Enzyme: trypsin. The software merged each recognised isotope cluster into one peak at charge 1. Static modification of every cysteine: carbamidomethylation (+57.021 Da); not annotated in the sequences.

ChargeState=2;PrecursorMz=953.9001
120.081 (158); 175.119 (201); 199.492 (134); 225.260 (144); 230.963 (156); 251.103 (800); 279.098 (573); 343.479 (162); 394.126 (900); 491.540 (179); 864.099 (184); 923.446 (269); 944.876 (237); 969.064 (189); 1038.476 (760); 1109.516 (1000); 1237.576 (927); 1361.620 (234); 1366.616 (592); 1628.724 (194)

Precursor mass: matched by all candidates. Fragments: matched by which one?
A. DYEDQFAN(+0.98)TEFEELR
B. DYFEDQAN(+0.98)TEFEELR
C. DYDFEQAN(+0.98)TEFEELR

The answer is C, DYDFEQAN(+0.98)TEFEELR.

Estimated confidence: almost certain
Explained peaks: 175.119 is y1, 923.446 is y7, 1038.476 is y8, 1109.516 is y9, 1237.576 is y10, 1366.616 is y11, 1628.724 is y13, 279.098 is b2, 394.126 is b3, 251.103 is a2, 120.081 is immonium F